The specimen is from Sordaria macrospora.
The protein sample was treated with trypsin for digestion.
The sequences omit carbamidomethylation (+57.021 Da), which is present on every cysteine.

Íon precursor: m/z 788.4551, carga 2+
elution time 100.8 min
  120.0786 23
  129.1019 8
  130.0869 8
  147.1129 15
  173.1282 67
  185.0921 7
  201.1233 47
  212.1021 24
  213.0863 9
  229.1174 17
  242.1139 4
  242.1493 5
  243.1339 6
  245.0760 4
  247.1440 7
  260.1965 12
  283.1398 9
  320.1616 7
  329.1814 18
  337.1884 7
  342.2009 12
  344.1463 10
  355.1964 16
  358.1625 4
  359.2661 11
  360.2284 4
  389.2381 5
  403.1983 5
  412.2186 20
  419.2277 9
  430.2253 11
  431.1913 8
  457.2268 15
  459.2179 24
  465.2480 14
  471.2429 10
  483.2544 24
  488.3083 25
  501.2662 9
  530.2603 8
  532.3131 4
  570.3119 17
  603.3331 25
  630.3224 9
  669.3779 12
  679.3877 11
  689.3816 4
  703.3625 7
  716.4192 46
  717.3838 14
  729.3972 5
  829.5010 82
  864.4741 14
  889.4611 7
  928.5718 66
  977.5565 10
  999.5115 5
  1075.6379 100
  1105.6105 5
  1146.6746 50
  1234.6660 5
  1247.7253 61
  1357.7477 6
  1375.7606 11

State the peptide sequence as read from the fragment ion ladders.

Given a precursor m/z of 788.4551 and a charge of 2+, the neutral mass equals 1574.896 Da.

We read the y series from the C-terminus, starting from water plus a proton (19.018):
y1 147.1129: +128.0951 = K
y2 260.1965: +113.0836 = L/I
y3 359.2661: +99.0696 = V
y4 488.3083: +129.0422 = E
y5 603.3331: +115.0248 = D
y6 716.4192: +113.0861 = L/I
y7 829.5010: +113.0818 = L/I
y8 928.5718: +99.0708 = V
y9 1075.6379: +147.0661 = F
y10 1146.6746: +71.0367 = A
y11 1247.7253: +101.0507 = T
The gap from the last y ion to the whole peptide (MH+) is 328.18, which corresponds to a stretch that the mass alone does not identify

b ladder, starting at 1.007 for a proton, read from the N-terminus:
b2 201.1233: +200.1160 = a gap (could be L/I + S, or T + V, in either order)
b3 329.1814: +128.0581 = Q
b4 430.2253: +101.0439 = T
b5 501.2662: +71.0409 = A

These singly charged ions give only part of the sequence: [gap 200.1160]QTAFVLLDEVLK. Read L as L or I.

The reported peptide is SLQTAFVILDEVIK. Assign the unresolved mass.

200.1160: SL, 200.116 by calculation
Whole peptide: calculated 1574.892 Da, measured 1574.896.

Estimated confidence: 0.99
Peak annotations: 120.0786 imm. F; 129.1019 y1-18; 130.0869 y1-17; 147.1129 y1; 173.1282 a2; 201.1233 b2; 229.1174 internal LD; 242.1493 internal LQ; 245.0760 internal DE; 247.1440 internal FV; 260.1965 y2; 320.1616 internal TAF; 329.1814 b3; 342.2009 internal ILD; 344.1463 internal DEV; 358.1625 internal LDE; 359.2661 y3; 360.2284 internal FVI; 412.2186 b4-18; 419.2277 internal TAFV; 430.2253 b4; 457.2268 internal LDEV; 471.2429 internal ILDE; 483.2544 b5-18; 488.3083 y4; 501.2662 b5; 603.3331 y5; 630.3224 b6-18; 679.3877 y12-18^2+; 716.4192 y6; 729.3972 b7-18; 829.5010 y7; 928.5718 y8; 1075.6379 y9; 1146.6746 y10; 1247.7253 y11